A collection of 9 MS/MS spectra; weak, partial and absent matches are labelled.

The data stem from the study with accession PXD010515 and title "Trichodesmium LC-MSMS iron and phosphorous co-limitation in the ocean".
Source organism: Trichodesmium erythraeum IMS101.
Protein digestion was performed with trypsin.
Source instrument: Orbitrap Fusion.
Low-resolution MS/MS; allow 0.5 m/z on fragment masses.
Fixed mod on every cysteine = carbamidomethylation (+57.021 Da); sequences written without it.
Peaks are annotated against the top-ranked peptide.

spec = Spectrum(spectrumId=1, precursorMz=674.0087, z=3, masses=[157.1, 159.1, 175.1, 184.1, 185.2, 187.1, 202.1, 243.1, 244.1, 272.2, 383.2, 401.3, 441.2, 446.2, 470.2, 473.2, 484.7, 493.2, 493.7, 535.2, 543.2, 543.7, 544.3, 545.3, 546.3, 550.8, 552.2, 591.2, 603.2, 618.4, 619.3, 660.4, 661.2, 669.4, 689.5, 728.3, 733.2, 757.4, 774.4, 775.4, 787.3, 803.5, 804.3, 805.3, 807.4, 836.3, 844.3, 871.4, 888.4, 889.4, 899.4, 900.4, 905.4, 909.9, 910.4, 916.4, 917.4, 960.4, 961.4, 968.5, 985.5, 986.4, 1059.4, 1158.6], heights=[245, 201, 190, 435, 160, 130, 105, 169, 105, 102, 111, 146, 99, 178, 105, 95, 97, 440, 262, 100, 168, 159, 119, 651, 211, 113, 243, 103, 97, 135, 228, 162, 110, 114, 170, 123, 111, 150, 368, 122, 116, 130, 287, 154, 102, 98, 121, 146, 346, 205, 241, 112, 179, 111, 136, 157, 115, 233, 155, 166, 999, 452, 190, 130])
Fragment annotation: -
Top candidate: unknown

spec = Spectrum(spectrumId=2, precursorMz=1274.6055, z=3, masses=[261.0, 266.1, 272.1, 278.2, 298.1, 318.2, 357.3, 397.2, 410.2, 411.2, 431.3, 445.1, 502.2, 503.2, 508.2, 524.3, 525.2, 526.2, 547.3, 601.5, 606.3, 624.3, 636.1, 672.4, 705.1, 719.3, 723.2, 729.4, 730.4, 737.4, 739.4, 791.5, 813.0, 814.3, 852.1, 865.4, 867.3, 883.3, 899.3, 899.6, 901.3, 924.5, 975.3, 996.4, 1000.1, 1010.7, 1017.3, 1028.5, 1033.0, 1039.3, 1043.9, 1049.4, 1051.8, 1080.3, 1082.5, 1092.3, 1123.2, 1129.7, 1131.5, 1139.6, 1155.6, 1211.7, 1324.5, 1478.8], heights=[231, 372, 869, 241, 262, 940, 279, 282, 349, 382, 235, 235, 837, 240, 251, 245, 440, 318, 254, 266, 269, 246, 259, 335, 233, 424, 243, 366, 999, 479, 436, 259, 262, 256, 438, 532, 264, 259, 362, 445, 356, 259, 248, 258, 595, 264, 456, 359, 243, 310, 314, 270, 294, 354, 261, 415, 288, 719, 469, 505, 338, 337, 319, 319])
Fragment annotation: -
Top candidate: none found

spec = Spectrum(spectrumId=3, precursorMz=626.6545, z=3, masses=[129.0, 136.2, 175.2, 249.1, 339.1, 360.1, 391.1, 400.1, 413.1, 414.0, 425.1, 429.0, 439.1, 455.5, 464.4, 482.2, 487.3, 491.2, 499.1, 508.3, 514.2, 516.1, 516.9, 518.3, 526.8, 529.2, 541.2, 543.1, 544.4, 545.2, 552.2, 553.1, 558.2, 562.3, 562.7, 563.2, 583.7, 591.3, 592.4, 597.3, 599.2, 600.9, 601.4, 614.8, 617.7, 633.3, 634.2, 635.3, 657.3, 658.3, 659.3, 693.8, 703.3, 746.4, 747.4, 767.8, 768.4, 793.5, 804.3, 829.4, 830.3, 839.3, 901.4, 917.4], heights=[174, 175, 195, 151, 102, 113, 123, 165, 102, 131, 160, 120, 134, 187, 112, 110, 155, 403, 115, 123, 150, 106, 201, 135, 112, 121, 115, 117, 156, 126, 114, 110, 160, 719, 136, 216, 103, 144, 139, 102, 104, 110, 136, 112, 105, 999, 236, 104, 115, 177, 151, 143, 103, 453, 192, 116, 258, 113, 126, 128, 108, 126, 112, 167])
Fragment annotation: 175.2 (y1 +R), 360.1 (y3 +AN), 491.2 (y4 +M), 562.3 (y5 +A), 633.3 (y6 +A), 746.4 (y7 +L), 601.4 (b7), 917.4 (b10 +TSQ), 829.4 (y8-H2O), 634.2 (y6 isotope), 747.4 (y7 isotope)
Top candidate: GGIGKSTTSQNTLAAMANR
How sure: almost certain
Calculated monoisotopic mass: 1876.9425 Da
Explained intensity: 35%
Bonds covered: 8 of 18
Source protein: Nitrogenase iron protein (nifH, O34106)
Protein's organism: Trichodesmium erythraeum
Residues whose order the peaks leave open: G1-T7, T8-Q10, N11-T12, A17-N18

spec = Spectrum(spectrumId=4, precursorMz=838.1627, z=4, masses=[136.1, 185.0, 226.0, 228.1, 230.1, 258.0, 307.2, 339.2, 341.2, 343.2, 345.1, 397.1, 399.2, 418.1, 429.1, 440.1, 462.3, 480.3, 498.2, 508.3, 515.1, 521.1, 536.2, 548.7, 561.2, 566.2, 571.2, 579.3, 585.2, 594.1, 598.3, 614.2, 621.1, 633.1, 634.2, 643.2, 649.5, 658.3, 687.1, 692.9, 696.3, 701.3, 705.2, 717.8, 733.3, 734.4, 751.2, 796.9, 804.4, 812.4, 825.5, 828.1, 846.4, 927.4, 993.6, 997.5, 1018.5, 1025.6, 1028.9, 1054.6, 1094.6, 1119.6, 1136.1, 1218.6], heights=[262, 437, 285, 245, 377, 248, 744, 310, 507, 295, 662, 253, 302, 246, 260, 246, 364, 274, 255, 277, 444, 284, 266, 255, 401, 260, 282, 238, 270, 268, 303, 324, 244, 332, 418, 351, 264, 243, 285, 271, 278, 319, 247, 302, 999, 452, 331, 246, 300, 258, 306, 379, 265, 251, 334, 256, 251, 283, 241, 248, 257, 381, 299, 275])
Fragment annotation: 462.3 (y4), 561.2 (y5 +V), 733.3 (y7 +GD), 846.4 (y8 +L), 993.6 (y9 +F), 515.1 (b5), 687.1 (b7 +TA), 658.3 (y6-H2O), 1094.6 (y21-H2O++), 498.2 (b5-NH3), 598.3 (b6-H2O), 927.4 (b9-NH3), 734.4 (y7 isotope)
Top candidate: NSPSETAQESIQELEAAGTQVSVFLGDVSVEK
How sure: highly likely
Calculated monoisotopic mass: 3348.6209 Da
Explained intensity: 24%
Bonds covered: 7 of 31
Source protein: Beta-ketoacyl synthase (Tery_3821, Q10Y09)
Protein's organism: Trichodesmium erythraeum
Residues whose order the peaks leave open: N1-E5, T6-A7, Q8-V23, G26-D27, S29-K32

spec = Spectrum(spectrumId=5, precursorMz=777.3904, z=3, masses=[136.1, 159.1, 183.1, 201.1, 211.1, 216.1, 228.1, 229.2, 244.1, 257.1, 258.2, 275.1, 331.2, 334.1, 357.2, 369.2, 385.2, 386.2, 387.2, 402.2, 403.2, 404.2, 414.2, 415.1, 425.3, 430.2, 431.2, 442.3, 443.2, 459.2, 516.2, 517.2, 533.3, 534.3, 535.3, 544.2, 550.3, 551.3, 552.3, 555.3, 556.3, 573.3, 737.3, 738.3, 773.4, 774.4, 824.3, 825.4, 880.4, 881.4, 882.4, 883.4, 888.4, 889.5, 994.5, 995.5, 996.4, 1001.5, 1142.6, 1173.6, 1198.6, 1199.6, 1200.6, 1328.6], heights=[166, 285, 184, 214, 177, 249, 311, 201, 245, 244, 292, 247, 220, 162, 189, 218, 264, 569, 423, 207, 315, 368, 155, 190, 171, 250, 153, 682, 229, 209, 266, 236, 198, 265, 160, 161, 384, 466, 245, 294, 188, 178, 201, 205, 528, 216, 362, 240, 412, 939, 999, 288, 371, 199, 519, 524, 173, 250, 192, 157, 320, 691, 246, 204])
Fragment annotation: -
Top candidate: unidentified

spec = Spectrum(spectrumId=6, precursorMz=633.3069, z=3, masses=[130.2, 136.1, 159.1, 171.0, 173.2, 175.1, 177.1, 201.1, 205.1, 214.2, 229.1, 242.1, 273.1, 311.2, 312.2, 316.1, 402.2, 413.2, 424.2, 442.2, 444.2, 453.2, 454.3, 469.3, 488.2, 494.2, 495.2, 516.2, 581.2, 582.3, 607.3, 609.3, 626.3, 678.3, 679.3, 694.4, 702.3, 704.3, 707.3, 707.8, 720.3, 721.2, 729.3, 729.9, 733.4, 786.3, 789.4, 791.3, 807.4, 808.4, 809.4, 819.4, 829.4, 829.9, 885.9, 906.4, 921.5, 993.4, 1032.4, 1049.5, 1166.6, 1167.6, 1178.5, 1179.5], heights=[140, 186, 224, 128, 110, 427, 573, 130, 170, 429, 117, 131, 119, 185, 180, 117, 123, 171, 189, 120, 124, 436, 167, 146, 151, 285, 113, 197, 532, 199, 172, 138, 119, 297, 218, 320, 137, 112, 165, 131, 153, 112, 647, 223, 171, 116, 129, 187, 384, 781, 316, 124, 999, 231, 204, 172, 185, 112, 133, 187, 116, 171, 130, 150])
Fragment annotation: 175.1 (y1 +R), 453.2 (y3 +YD), 581.2 (y4 +Q), 694.4 (y5 +I), 808.4 (y6 +N), 921.5 (y7 +L), 1049.5 (y8 +Q), 1178.5 (y9 +E), 205.1 (b2 +GF), 720.3 (b6), 273.1 (y2-NH3), 791.3 (y6-NH3), 702.3 (b6-H2O), 177.1 (a2), 516.2 (b5-H2O or y8-H2O++), 136.1 (immonium Y), 159.1 (immonium W), 454.3 (y3 isotope), 582.3 (y4 isotope), 809.4 (y6 isotope)
Top candidate: GFESLWEQLNIQYDR
How sure: almost certain
Calculated monoisotopic mass: 1896.9006 Da
Explained intensity: 39%
Bonds covered: 9 of 14
Source protein: Methionine--tRNA ligase (metG, Q114L1)
Protein's organism: Trichodesmium erythraeum
Residues whose order the peaks leave open: G1-F2, E3-W6, Y13-D14

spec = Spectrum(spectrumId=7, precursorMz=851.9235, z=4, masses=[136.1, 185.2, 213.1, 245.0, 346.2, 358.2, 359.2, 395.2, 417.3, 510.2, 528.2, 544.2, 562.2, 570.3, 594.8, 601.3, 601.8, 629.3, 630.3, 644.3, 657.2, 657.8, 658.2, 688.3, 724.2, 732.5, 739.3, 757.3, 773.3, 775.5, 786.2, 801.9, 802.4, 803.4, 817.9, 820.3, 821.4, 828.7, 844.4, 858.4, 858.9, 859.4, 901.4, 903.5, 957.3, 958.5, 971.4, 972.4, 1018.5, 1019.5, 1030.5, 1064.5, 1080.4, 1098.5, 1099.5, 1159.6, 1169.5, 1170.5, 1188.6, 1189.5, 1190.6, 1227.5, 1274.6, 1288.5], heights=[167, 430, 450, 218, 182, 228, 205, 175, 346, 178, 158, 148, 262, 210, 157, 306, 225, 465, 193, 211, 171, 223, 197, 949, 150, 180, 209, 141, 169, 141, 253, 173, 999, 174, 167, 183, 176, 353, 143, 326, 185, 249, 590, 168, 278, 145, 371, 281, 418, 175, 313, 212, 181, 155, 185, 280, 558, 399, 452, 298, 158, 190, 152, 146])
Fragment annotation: -
Top candidate: no confident match

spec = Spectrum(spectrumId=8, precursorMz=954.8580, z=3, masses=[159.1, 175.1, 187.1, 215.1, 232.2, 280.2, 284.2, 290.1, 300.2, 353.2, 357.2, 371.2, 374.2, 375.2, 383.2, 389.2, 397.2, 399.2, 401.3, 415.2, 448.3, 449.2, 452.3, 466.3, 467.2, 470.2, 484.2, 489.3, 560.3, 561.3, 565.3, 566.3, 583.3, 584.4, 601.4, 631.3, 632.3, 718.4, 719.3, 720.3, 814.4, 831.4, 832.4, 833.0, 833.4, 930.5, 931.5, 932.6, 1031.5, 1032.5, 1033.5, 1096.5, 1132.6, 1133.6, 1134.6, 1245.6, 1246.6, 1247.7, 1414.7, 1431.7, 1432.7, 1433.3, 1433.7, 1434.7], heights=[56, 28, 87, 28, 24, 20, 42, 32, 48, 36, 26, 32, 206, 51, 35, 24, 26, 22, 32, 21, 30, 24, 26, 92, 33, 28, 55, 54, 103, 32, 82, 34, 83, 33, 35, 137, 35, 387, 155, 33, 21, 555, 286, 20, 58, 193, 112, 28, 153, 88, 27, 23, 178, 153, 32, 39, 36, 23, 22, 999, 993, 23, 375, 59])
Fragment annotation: -
Top candidate: not identified

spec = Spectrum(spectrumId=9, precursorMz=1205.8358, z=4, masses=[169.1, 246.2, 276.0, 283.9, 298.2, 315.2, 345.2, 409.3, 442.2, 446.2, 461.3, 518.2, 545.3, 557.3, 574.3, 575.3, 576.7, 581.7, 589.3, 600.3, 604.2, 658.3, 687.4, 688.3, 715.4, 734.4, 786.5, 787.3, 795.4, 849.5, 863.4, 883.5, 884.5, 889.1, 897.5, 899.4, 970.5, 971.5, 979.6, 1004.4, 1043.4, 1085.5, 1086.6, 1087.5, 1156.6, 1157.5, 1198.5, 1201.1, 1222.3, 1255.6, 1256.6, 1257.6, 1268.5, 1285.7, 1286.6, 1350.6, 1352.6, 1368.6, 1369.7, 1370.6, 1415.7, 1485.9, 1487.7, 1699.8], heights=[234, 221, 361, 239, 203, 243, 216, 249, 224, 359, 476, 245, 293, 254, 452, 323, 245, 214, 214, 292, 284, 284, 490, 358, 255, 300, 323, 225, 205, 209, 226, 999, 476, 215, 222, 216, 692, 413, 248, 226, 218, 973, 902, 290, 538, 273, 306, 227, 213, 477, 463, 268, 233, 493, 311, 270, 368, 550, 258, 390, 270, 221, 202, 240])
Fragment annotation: -
Top candidate: no confident match